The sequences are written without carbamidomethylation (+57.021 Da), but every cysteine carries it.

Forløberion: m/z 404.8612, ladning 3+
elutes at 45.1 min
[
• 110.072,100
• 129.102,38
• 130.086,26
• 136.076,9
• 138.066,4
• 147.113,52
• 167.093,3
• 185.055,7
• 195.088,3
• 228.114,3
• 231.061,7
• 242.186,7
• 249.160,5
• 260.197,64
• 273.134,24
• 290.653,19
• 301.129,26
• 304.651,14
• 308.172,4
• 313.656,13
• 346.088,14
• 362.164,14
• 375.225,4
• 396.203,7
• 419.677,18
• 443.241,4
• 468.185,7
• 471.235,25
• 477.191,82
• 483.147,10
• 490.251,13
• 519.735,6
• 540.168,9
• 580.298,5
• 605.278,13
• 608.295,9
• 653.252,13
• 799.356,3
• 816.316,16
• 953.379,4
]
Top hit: HYLGHN[Deamidated]DDIK
ID confidence: 99%
Other contenders: none
Modifications: deamidation on N6 | Formula: C53H77N15O18 | Precursor mass error: +3.8 ppm | Backbone bonds with an ion: 8 of 9 | Protein match: Echinoderm microtubule-associated protein-like 2 (EML2, O95834) | Precursor neutral mass: 1211.562 Da | Stretches of unproven order: H1-Y2
Matched peaks:
imm. H	110.072
y_1-H2O	129.102
y_1-NH3	130.086
imm. Y	136.076
y_1	147.113
internal-GH-CO	167.093
internal-GH	195.088
internal-N[Deamidated]D	231.061
y_2-H2O	242.186
y_2	260.197
a_2	273.134
b_2	301.129
b_5 2+	304.651
internal-LGH	308.172
internal-N[Deamidated]DD	346.088
b_6 2+	362.164
y_3	375.225
b_3-H2O	396.203
b_7 2+	419.677
a_4	443.241
b_8-H2O 2+	468.185
b_4	471.235
b_8 2+	477.191
internal-HN[Deamidated]DD	483.147
y_4	490.251
a_5	580.298
y_5	605.278
b_5	608.295
y_7	799.356
b_8	953.379

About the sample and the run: Sample origin: Homo sapiens. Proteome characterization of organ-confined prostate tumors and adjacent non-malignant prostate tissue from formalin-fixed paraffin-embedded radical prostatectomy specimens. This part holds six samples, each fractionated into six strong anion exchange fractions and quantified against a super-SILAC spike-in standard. Experimental condition: material: prostate tissue, FFPE radical prostatectomy; extract: whole cell protein extract, FASP digest; method: super-SILAC spike-in, SAX fractionation, Q Exactive. Cleavage enzyme: trypsin. Fragmentation method: HCD.